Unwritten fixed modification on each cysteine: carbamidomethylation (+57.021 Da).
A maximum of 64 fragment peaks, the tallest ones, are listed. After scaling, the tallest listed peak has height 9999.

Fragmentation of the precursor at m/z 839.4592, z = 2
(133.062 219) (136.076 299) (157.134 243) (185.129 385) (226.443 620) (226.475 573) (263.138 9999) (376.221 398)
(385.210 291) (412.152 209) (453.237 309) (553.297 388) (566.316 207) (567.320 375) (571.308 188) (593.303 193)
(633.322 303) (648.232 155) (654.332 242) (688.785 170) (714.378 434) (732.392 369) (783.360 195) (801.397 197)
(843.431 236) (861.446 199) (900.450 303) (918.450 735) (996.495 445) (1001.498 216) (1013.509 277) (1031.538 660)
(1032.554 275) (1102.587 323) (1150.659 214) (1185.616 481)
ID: ALAEFTVEGLATVIPF
Match probability: 0.99
Runners-up: nothing close
Chemical formula: C80H124N16O23; Bond coverage: 10 of 15; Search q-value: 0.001; Measured neutral mass: 1676.904 Da; Termini: one end was not made by the enzyme; Stretches of unproven order: A1-L2, A3-E4, F5-T6, T12-V13, P15-F16
Peak identities: 263.14 = y2, 376.22 = y3, 185.13 = b2, 385.21 = b4, 633.32 = b6, 732.39 = b7, 861.45 = b8, 918.45 = b9, 1031.54 = b10, 1102.59 = b11, 714.38 = b7-H2O, 843.43 = b8-H2O, 900.45 = b9-H2O, 1185.62 = b12-H2O, 157.13 = a2

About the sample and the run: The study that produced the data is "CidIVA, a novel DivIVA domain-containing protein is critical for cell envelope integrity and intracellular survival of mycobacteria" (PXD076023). The sample: organism: Mycobacterium smegmatis; material: cell lysate immunoprecipitate; treatment: anti-FLAG pull-down; time: 12 h growth. Proteolysis: trypsin. Acquisition: HCD on orbitrap.